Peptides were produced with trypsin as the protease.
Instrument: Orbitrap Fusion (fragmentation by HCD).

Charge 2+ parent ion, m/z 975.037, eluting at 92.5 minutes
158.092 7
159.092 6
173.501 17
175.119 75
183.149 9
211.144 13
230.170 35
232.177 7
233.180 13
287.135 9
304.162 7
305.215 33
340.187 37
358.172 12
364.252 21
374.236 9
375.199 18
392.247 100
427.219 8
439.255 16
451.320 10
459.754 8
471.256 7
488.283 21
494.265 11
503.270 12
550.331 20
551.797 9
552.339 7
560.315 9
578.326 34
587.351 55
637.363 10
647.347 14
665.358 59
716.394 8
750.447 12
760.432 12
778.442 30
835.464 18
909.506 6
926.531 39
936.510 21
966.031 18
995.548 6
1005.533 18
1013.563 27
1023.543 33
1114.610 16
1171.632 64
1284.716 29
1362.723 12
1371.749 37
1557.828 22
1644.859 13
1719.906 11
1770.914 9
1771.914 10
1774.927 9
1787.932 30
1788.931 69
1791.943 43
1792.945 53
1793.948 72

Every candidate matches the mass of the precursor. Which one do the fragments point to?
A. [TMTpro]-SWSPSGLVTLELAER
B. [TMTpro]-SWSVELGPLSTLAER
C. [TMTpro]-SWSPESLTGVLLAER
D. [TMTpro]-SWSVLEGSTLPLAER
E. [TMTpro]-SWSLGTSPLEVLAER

E: [TMTpro]-SWSLGTSPLEVLAER. b and y ions matched in the spectrum: 11 for A, 11 for B, 11 for C, 11 for D and 21 for E.

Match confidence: high, 99%
Peak labels: y1 = 175.119, y2 = 304.162, y3 = 375.199, y4 = 488.283, y5 = 587.351, y6 = 716.394, y8 = 926.531, y9 = 1013.563, y10 = 1114.610, y11 = 1171.632, y12 = 1284.716, y13 = 1371.749, y14 = 1557.828, b1 = 392.247, b2 = 578.326, b3 = 665.358, b4 = 778.442, b5 = 835.464, b6 = 936.510, b7 = 1023.543, b10 = 1362.723, y1-NH3 = 158.092, y2-NH3 = 287.135, y3-NH3 = 358.172, y4-NH3 = 471.256, y8-NH3 = 909.506, y9-H2O = 995.548, b2-H2O = 560.315, b3-H2O = 647.347, b4-H2O = 760.432, b7-H2O = 1005.533, a1 = 364.252, a2 = 550.331, a3 = 637.363, a4 = 750.447, precursor-H2O^2 = 966.031, PL-CO internal = 183.149, PL internal = 211.144, PLE internal = 340.187, SPLE internal = 427.219, PLEV internal = 439.255, PLEVL internal = 552.339, immonium W = 159.092, whole tag = 305.215